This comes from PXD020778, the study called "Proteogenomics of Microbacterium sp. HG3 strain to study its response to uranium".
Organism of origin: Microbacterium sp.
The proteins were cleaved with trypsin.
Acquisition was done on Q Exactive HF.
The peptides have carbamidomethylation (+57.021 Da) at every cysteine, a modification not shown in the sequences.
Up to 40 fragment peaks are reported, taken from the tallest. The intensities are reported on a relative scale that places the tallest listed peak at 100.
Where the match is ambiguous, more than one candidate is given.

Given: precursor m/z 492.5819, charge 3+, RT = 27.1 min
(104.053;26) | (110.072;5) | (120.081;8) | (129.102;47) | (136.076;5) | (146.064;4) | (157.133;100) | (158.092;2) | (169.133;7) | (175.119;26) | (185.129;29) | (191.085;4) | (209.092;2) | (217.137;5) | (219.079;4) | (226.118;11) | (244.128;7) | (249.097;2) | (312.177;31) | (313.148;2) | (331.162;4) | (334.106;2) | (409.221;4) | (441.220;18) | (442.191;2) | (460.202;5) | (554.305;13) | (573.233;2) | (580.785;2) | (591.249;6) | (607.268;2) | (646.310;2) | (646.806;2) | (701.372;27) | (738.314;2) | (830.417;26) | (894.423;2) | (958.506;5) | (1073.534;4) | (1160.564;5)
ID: ALMSDKEFIEHR (secure, 99%)
Mods: none
Formula: C64H102N18O20S
Monoisotopic mass: 1474.7238 Da
Intensity explained: 78%
Backbone bonds with an ion: 10 of 11
Neutral mass: 1474.724 Da
Order not shown by the fragments: A1-L2
Matched peaks:
* 104.053 = imm M
* 110.072 = imm H
* 120.081 = imm F
* 157.133 = a2
* 158.092 = y1-NH3
* 175.119 = y1
* 185.129 = b2
* 191.085 = int. MS-CO
* 219.079 = int. MS
* 244.128 = int. DK
* 312.177 = y2
* 313.148 = int. SDK-H2O
* 331.162 = int. SDK
* 334.106 = int. MSD
* 441.220 = y3
* 460.202 = int. SDKE
* 554.305 = y4
* 580.785 = y9^2+
* 646.310 = y10^2+
* 646.806 = y10^2+ 13C
* 701.372 = y5
* 830.417 = y6
* 958.506 = y7
* 1073.534 = y8
* 1160.564 = y9